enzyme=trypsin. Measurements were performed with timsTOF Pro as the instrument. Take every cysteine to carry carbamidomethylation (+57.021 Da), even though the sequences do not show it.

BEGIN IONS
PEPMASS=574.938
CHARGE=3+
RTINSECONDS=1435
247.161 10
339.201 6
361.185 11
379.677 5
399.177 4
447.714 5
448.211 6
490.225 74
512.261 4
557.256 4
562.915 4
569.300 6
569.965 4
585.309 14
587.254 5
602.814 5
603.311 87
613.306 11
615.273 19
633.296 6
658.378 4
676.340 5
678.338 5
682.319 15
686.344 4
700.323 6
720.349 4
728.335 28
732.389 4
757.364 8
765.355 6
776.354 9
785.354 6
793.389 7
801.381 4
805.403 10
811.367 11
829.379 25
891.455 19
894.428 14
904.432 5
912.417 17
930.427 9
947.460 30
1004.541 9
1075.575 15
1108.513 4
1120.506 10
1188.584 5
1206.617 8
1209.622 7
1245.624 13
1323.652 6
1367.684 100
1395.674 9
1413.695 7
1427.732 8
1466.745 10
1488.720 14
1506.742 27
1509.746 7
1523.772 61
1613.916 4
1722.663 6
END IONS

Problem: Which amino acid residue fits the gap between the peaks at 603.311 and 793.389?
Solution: Subtraction gives 190.078, which matches the residue mass of tryptophan (W) with oxidation to kynurenine (190.074).

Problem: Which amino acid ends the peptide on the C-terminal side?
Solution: That is arginine (R).

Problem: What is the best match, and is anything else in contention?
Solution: DTFNHLTTW(kyn)LEDAR
Probability correct: 90%
Competing matches: none

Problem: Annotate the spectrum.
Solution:
361.185 y3
490.225 y4
603.311 y5
793.389 y6
894.428 y7
447.714 y7++
1245.624 y10
1506.742 y12
728.335 b6
829.379 b7
930.427 b8
1120.506 b9
585.309 y5-H2O
776.354 y6-NH3
1488.720 y12-H2O
811.367 b7-H2O
912.417 b8-H2O
399.177 FNH internal
512.261 FNHL internal

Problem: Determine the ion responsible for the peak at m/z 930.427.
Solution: It is b8 at m/z 930.427: the first 8 residues (DTFNHLTT), charge 1+.

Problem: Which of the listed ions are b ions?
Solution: b6, b7, b8 and b9.

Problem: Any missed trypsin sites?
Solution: None.

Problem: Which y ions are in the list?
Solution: y3, y4, y5, y6, y7, y10 and y12.